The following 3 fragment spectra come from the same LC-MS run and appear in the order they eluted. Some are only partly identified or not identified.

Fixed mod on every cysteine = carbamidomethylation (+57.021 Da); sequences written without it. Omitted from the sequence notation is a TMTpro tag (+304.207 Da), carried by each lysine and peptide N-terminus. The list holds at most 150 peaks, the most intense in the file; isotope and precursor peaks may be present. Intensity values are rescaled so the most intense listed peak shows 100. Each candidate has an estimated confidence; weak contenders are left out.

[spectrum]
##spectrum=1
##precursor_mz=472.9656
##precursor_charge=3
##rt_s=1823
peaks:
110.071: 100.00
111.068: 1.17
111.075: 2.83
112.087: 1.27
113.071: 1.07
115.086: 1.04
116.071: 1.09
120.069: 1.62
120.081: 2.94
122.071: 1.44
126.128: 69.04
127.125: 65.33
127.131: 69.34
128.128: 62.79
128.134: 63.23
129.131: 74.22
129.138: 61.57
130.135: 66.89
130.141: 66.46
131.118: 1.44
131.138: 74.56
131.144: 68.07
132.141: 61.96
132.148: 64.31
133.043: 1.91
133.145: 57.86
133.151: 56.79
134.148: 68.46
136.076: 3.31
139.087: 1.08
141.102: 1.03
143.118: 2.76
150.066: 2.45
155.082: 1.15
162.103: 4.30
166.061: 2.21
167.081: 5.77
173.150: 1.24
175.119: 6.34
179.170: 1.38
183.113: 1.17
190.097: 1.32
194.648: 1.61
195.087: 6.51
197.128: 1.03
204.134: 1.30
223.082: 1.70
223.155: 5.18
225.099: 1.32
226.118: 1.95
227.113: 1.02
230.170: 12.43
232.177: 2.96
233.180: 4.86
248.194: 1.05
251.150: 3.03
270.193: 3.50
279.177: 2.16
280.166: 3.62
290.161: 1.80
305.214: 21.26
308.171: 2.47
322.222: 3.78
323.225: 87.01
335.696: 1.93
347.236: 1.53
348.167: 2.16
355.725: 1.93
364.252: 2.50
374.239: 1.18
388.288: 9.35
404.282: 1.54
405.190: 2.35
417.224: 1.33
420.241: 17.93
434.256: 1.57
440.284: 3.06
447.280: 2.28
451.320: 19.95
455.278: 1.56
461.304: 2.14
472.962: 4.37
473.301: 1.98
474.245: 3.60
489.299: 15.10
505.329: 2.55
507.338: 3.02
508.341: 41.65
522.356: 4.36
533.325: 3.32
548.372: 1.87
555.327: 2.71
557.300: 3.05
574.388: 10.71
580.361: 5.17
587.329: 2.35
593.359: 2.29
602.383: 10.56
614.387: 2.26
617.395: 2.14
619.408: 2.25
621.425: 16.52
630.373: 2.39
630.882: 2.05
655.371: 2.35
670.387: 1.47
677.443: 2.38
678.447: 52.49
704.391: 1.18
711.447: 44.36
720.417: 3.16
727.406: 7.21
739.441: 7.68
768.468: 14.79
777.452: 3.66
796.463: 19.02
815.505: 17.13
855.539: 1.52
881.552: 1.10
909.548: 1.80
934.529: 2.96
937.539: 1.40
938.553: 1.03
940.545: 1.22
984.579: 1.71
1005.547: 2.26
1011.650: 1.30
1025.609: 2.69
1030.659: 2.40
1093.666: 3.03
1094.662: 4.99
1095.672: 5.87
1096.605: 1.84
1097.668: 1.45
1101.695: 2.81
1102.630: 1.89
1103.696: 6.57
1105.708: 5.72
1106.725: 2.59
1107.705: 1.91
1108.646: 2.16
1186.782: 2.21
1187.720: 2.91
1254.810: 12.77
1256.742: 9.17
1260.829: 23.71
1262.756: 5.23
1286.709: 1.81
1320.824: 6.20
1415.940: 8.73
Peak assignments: 451.320: y1 +K, 508.341: y2 +G, 621.425: y3 +L, 678.447: y4 +G, 815.505: y5 +H, 489.299: b2 +PS, 602.383: b3 +L, 739.441: b4 +H, 796.463: b5 +G, 909.548: b6 +L, 455.278: b6 2+, 461.304: a2, 574.388: a3, 711.447: a4, 768.468: a5, 881.552: a6, 472.962: precursor 3+, 308.171: int. LHG, 110.071: Imm-H, 305.214: cleaved tag, 126.128: reporter, 127.125: reporter, 127.131: reporter, 128.128: reporter, 128.134: reporter, 129.131: reporter, 129.138: reporter, 130.135: reporter, 130.141: reporter, 131.138: reporter, 131.144: reporter, 132.141: reporter, 132.148: reporter, 133.145: reporter, 133.151: reporter, 134.148: reporter, 111.075: Imm-H isotope, 473.301: precursor 3+ isotope
ID: PSLHGLGK
Confidence in the match: confident, 99%

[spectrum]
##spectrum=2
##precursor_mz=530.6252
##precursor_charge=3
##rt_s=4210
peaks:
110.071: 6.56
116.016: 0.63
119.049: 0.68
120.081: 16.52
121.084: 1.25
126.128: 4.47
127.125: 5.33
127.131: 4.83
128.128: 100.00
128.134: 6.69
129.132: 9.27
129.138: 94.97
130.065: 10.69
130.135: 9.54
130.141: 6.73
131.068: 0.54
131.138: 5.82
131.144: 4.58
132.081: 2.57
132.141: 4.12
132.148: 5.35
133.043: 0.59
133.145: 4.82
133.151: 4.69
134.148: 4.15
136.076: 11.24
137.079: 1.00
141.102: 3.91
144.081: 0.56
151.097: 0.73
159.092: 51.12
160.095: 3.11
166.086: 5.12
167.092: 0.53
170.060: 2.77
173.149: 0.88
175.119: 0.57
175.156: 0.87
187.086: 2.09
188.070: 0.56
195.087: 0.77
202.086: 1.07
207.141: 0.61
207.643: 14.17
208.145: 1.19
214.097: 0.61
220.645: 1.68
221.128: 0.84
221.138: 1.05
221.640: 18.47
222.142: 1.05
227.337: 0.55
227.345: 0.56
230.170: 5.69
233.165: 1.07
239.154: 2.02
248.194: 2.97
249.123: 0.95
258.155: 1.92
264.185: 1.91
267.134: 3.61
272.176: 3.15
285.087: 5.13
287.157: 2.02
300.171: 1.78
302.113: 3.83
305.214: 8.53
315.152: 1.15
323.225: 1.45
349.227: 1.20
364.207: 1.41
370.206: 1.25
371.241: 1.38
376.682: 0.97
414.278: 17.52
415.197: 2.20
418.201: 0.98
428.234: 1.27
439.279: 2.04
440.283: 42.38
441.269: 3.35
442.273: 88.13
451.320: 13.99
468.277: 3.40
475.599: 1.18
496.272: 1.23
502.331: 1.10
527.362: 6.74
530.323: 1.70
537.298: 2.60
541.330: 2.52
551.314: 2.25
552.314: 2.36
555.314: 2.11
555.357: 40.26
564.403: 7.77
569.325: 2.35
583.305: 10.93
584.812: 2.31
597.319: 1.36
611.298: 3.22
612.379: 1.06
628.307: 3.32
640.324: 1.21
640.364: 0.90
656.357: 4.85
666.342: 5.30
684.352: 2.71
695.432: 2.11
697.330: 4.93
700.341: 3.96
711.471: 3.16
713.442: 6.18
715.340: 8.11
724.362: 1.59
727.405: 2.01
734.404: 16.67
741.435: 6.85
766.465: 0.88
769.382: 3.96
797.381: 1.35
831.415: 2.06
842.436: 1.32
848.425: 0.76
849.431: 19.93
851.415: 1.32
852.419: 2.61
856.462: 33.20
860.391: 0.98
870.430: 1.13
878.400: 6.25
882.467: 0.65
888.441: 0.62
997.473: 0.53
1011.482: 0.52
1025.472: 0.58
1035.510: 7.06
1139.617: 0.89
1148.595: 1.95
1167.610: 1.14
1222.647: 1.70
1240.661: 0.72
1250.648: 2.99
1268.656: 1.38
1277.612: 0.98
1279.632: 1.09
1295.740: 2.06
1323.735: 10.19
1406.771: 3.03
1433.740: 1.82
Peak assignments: 451.320: y1 +K, 564.403: y2 +L, 711.471: y3 +F, 468.277: b1 +Y, 628.307: b2 +C, 715.340: b3 +S, 878.400: b4 +Y, 1025.472: b5 +F, 697.330: b3-H2O, 860.391: b4-H2O, 440.283: a1, 997.473: a5, 120.081: Imm-F, 133.043: Imm-C(cam), 136.076: Imm-Y, 305.214: cleaved tag, 126.128: reporter, 127.125: reporter, 127.131: reporter, 128.128: reporter, 128.134: reporter, 129.132: reporter, 129.138: reporter, 130.135: reporter, 130.141: reporter, 131.138: reporter, 131.144: reporter, 132.141: reporter, 132.148: reporter, 133.145: reporter, 133.151: reporter, 134.148: reporter, 121.084: Imm-F isotope, 137.079: Imm-Y isotope
ID: YCSYFLK selected as M+1
Confidence in the match: likely, 75%

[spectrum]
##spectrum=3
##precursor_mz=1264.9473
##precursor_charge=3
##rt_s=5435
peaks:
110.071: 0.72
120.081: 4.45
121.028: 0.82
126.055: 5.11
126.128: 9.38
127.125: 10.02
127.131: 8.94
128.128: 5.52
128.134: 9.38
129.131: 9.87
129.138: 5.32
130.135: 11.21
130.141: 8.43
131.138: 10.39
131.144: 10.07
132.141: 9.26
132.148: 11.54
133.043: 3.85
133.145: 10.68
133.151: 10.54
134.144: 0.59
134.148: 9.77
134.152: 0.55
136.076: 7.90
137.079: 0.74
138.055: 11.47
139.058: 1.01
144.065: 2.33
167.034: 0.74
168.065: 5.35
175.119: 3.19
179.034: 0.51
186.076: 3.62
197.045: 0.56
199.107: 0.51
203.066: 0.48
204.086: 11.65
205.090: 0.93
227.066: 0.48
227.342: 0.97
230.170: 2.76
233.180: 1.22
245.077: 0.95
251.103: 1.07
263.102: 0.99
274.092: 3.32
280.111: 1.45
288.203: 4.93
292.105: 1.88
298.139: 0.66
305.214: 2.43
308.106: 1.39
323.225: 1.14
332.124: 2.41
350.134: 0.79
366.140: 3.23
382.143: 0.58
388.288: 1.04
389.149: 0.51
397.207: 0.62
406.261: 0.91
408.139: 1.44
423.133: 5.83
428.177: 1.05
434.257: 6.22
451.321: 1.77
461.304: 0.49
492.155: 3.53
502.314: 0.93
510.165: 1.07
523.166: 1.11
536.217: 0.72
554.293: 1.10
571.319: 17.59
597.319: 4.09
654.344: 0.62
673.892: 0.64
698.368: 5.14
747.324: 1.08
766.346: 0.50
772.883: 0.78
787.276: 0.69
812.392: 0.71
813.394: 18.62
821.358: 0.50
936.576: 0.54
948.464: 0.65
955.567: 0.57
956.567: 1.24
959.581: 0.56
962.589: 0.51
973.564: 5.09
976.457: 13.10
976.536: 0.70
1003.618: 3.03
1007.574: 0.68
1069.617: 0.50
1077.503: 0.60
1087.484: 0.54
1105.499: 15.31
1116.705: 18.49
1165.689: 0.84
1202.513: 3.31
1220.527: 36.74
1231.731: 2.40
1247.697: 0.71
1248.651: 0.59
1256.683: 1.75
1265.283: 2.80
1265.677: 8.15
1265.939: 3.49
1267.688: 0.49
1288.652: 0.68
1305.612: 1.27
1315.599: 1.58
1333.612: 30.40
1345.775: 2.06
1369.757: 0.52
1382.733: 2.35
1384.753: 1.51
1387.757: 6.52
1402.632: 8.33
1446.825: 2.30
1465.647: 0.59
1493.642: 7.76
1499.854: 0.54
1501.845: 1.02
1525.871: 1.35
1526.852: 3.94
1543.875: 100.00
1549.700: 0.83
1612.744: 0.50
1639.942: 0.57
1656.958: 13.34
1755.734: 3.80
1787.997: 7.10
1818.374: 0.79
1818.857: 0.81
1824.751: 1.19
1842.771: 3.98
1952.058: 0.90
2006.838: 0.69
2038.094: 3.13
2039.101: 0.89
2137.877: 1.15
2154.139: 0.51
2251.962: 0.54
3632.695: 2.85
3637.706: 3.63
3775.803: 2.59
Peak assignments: 175.119: y1 +R, 288.203: y2 +L, 571.319: y5 +PGE, 1003.618: y6 +K, 502.314: y6 2+, 1116.705: y7 +L, 1231.731: y8 +D, 1345.775: y9 +N, 1446.825: y10 +T, 1543.875: y11 +P, 1656.958: y12 +I, 1787.997: y13 +M, 2038.094: y15 +SY, 434.257: b1 +E, 597.319: b2 +Y, 698.368: b3 +T, 813.394: b4 +D, 976.457: b5 +Y, 1105.499: b6 +E, 1220.527: b7 +D, 1333.612: b8 +L, 1493.642: b9 +C, 1755.734: b11 +FD, 1842.771: b12 +S, 554.293: y5-NH3, 1525.871: y11-H2O, 1526.852: y11-NH3, 1639.942: y12-NH3, 1087.484: b6-H2O, 1202.513: b7-H2O, 1315.599: b8-H2O, 1824.751: b12-H2O, 406.261: a1, 948.464: a5, 1077.503: a6, 1305.612: a8, 1465.647: a9, 199.107: int. PT, 203.066: int. DS, 227.066: int. ED-H2O, 245.077: int. ED, 251.103: int. SY, 263.102: int. FD, 280.111: int. CF-CO, 308.106: int. CF, 332.124: int. FDS-H2O, 350.134: int. FDS, 382.143: int. SYM, 389.149: int. DLC, 397.207: int. PGEL, 408.139: int. DYE, 423.133: int. CFD, 428.177: int. PTND, 510.165: int. CFDS, 523.166: int. DYED, 536.217: int. DLCF, 973.564: int. PTNDLK, 120.081: Imm-F, 133.043: Imm-C(cam), 136.076: Imm-Y, 305.214: cleaved tag, 126.128: reporter, 127.125: reporter, 127.131: reporter, 128.128: reporter, 128.134: reporter, 129.131: reporter, 129.138: reporter, 130.135: reporter, 130.141: reporter, 131.138: reporter, 131.144: reporter, 132.141: reporter, 132.148: reporter, 133.145: reporter, 133.151: reporter, 134.144: reporter, 134.148: reporter, 134.152: reporter, 137.079: Imm-Y isotope, 2039.101: y15 isotope
ID: EYTDYEDLCFDSYMIPTNDLKPGELR
Confidence in the match: confident, 99%

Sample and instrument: The sample was taken from Rattus norvegicus. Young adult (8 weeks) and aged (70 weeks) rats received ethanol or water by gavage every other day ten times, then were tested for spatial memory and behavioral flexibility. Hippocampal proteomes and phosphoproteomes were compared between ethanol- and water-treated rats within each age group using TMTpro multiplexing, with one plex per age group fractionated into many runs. Sample conditions: material: hippocampus; time: young adult (8 weeks old at start); tmt mix: ethanol gavage and water gavage rats; fraction: 18. The protein sample was treated with trypsin for digestion. The instrument in this experiment was Q Exactive HF.